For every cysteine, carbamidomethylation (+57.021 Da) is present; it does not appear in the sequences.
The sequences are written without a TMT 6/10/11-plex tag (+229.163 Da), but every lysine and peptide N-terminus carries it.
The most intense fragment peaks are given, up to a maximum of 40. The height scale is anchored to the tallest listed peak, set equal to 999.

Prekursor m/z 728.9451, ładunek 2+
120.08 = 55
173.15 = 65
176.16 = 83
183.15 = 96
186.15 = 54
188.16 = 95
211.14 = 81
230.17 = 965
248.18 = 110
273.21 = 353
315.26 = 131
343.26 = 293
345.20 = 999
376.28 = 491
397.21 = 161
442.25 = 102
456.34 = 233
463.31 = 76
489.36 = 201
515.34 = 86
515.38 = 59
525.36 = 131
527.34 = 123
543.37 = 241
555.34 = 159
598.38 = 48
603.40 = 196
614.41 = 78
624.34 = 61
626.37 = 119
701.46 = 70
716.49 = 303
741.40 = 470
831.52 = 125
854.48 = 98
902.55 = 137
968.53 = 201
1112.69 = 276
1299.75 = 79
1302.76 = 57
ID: DPLADLNIK [0.99]
Modified residues: only the fixed ones
Error: +3.7 ppm
Matched intensity: 70%
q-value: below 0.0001
Protein match: Clathrin coat assembly protein AP180 (Snap91, Q61548)
Location: 890-898
Species: Mus musculus
Precursor neutral mass: 1455.876 Da
Residues the ladder does not order: none
Annotated peaks:
- b1, 345.20
- cleaved tag, 230.17
- y1, 376.28
- b5, 741.40
- y4, 716.49
- y8, 1112.69
- y2, 489.36
- b7, 968.53
- y3, 603.40
- int(PLAD), 397.21
- b3, 555.34
- y6, 902.55
- y5, 831.52
- a3, 527.34
- b4, 626.37
- b2, 442.25
- b6, 854.48
- int(PL-28), 183.15
- int(PL), 211.14
- int(PLADLN), 624.34
- a4, 598.38

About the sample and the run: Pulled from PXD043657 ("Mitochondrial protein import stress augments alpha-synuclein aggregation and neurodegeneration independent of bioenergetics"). Sample species: Mus musculus. Experimental condition: material: spinal cord, Triton X-100 insoluble fraction; extract: 0.5% Triton X-100 insoluble fraction. The enzyme used for digestion was trypsin. The experiment used Orbitrap Fusion Lumos as its mass spectrometer.